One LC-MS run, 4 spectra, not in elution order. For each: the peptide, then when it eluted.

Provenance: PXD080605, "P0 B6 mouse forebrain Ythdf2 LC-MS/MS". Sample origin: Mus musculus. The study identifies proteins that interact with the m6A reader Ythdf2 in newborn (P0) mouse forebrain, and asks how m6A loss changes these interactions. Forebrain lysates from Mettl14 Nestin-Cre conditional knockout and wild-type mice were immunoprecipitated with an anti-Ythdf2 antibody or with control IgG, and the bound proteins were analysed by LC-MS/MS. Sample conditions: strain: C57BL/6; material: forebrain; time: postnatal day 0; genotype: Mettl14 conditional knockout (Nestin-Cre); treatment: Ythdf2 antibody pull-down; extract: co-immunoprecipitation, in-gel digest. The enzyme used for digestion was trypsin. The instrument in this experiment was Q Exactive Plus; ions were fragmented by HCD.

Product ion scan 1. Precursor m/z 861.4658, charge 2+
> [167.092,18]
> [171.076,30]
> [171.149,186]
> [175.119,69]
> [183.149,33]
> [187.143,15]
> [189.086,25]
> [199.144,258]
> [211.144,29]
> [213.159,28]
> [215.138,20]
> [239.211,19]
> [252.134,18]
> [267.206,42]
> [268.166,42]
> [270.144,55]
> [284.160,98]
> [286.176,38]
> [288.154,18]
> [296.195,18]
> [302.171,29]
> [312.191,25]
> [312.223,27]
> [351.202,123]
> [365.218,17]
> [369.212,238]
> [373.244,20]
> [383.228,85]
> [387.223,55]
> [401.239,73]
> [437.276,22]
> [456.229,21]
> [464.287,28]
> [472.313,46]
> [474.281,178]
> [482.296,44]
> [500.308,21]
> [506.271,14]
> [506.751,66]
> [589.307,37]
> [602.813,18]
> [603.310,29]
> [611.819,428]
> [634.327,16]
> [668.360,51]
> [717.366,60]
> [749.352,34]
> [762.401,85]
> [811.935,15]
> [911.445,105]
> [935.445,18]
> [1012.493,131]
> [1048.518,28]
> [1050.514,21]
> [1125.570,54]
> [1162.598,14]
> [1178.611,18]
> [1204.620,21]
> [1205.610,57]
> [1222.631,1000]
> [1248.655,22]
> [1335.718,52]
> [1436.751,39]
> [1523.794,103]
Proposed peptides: {"VVSTLPITH(cam)QDWLR": 0.90}
Labelled peaks: y_1 (175.119) | y_3 (474.281) | y_4 (589.307) | y_5 (717.366) | y_6 (911.445) | y_7 (1012.493) | y_7^2+ (506.751) | y_8 (1125.570) | y_9 (1222.631) | y_9^2+ (611.819) | y_10 (1335.718) | y_10^2+ (668.360) | y_11 (1436.751) | y_12 (1523.794) | y_12^2+ (762.401) | y_13^2+ (811.935) | b_2 (199.144) | b_3 (286.176) | b_4 (387.223) | b_5 (500.308) | b_11 (1248.655) | y_9-H2O (1204.620) | y_9-NH3 (1205.610) | y_9-H2O^2+ (602.813) | y_9-NH3^2+ (603.310) | b_3-H2O (268.166) | b_4-H2O (369.212) | b_5-H2O (482.296) | a_2 (171.149) | a_5 (472.313) | ST-H2O internal (171.076) | LP-CO internal (183.149) | TL-CO internal (187.143) | ST internal (189.086) | LP internal (211.144) | TL internal (215.138) | VST-H2O internal (270.144) | STL-H2O internal (284.160) | VST internal (288.154) | STL internal (302.171) | TLP internal (312.191) | VSTL internal (401.239) | PITH(cam) internal (506.271) | PITH(cam)Q internal (634.327) | PITH(cam)QD internal (749.352)
Eluted at 60.0 min

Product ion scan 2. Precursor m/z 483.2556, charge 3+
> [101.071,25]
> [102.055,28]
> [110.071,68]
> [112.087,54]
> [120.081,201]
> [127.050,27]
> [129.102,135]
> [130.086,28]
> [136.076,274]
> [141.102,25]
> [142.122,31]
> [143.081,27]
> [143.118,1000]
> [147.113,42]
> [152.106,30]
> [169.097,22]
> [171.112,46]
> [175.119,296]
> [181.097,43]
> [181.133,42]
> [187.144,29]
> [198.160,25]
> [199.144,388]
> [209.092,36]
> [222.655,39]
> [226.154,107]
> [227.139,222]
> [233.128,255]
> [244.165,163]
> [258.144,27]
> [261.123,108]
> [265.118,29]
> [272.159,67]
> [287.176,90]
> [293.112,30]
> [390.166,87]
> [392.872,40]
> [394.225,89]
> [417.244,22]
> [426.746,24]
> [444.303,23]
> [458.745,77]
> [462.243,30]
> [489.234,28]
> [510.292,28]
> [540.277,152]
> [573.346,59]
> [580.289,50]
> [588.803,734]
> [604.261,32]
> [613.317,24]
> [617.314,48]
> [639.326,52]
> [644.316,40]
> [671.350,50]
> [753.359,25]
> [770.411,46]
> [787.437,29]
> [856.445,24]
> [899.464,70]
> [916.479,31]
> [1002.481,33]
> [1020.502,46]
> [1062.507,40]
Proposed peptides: {"(cam)-LTPYEVDELRR": 0.85}
Labelled peaks: y_1 (175.119) | y_3 (444.303) | y_3^2+ (222.655) | y_4 (573.346) | y_4^2+ (287.176) | y_6 (787.437) | y_6^2+ (394.225) | y_7 (916.479) | y_7^2+ (458.745) | y_8^2+ (540.277) | y_9^2+ (588.803) | y_9^3+ (392.872) | y_10^2+ (639.326) | b_1 (171.112) | b_2 (272.159) | y_5-NH3 (671.350) | y_6-NH3 (770.411) | y_7-NH3 (899.464) | y_9-NH3^2+ (580.289) | a_1 (143.118) | a_2 (244.165) | PY-CO internal (233.128) | PY internal (261.123) | YE-CO internal (265.118) | YE internal (293.112) | PYE internal (390.166) | PYEV internal (489.234) | PYEVD internal (604.261) | imm E (102.055) | imm R-NH3 (112.087) | imm Y (136.076)
Eluted at 50.5 min

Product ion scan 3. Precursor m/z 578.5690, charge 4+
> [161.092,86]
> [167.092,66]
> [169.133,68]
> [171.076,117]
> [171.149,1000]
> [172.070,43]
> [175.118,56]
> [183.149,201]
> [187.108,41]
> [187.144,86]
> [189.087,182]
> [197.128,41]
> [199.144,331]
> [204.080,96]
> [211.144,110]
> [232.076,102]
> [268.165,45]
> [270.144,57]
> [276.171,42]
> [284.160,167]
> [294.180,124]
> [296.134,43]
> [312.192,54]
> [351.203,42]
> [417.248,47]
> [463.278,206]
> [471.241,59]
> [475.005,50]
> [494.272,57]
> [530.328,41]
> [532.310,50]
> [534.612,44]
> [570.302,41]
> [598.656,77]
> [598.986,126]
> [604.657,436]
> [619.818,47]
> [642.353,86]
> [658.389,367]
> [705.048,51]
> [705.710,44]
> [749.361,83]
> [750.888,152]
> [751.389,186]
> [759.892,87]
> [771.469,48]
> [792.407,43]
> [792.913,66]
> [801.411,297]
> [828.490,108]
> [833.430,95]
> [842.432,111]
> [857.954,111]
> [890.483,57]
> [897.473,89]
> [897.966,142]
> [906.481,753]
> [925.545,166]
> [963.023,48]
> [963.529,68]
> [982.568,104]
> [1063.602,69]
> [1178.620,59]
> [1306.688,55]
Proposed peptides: {"VVSTLPITH(cam)QDWLRGKEFK": 0.85}
Labelled peaks: y_2 (294.180) | y_8 (1063.602) | y_8^2+ (532.310) | y_9 (1178.620) | y_10 (1306.688) | y_11^2+ (750.888) | y_12^2+ (801.411) | y_12^3+ (534.612) | y_13^2+ (857.954) | y_14^2+ (906.481) | y_14^3+ (604.657) | y_15^2+ (963.023) | y_15^3+ (642.353) | y_17^3+ (705.048) | b_2 (199.144) | y_2-H2O (276.171) | y_12-H2O^2+ (792.407) | y_14-H2O^2+ (897.473) | y_14-NH3^2+ (897.966) | b_3-H2O (268.165) | a_2 (171.149) | ST-CO internal (161.092) | ST-H2O internal (171.076) | LP-CO internal (183.149) | VS internal (187.108) | ST internal (189.087) | LP internal (211.144) | TH(cam) internal (296.134) | TLP internal (312.192) | PITH(cam)QD internal (749.361) | y_11^2+ isotope (751.389) | y_12-H2O^2+ isotope (792.913) | y_15^2+ isotope (963.529)
Eluted at 57.4 min

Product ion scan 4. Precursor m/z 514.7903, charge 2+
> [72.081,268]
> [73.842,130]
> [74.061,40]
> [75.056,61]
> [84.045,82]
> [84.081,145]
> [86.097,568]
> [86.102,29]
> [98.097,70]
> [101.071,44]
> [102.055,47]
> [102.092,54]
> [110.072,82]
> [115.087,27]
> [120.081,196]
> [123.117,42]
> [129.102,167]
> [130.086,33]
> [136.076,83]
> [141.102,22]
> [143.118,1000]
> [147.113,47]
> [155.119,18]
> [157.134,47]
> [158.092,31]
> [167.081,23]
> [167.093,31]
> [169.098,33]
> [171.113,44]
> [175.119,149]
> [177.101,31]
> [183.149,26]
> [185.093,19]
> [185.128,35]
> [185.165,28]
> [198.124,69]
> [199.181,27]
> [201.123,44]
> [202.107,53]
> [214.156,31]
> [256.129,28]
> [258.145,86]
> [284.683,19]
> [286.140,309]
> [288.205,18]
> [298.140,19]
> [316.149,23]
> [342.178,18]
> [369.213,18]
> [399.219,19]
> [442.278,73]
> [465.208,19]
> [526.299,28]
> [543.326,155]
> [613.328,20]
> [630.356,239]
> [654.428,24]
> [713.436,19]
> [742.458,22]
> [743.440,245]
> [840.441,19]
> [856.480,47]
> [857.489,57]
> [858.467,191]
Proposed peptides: {"(cam)-IDISPSALR": 0.85}
Labelled peaks: y_1 (175.119) | y_2 (288.205) | y_5 (543.326) | y_6 (630.356) | y_7 (743.440) | y_8 (858.467) | b_1 (171.113) | b_2 (286.140) | b_3 (399.219) | y_1-NH3 (158.092) | y_5-NH3 (526.299) | y_6-NH3 (613.328) | a_1 (143.118) | a_2 (258.145) | AL-CO internal (157.134) | SP-H2O internal (167.081) | SP internal (185.093) | AL internal (185.128) | IS internal (201.123) | PSA internal (256.129) | DIS-H2O internal (298.140) | DIS internal (316.149) | PSAL internal (369.213) | imm L/I (86.097)
Eluted at 55.3 min